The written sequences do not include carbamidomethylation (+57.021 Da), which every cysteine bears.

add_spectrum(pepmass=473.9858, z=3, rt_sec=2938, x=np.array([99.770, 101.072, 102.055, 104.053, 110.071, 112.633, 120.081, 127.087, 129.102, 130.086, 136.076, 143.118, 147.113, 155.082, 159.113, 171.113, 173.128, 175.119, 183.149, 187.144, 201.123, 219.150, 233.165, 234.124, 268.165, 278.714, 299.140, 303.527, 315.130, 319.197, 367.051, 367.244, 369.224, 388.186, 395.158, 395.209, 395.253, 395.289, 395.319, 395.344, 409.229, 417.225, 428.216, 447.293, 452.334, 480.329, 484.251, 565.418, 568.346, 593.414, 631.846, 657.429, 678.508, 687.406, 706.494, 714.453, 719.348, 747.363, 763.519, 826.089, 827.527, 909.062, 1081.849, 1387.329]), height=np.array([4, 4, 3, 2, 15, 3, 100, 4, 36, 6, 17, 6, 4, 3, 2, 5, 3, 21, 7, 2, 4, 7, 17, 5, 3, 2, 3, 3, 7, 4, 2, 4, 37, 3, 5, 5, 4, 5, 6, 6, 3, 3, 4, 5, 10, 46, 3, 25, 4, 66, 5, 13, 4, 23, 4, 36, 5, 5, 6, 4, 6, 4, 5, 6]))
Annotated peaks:
129.10 y1-H2O
130.09 y1-NH3
147.11 y1
175.12 b3-H2O(2+)
201.12 y2-NH3
268.17 int. LGP
319.20 y3
367.24 b3
447.29 y4
452.33 a4
480.33 b4
565.42 a5
593.41 b5
657.43 y6
706.49 b6
714.45 y7
763.52 b7
827.53 y8
Peptide call: RPLLLLGPLKTAK - very strong, 99%
Modifications: none; Cleavages seen: 8 of 12; Precursor neutral mass: 1418.936 Da; Order not shown by the fragments: R1-L3, P8-L9, T11-A12

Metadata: Sample from Schistosoma mansoni. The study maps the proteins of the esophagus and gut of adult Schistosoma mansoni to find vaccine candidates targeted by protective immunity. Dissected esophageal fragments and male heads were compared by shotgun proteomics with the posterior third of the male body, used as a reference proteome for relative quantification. Proteolytic enzyme: trypsin.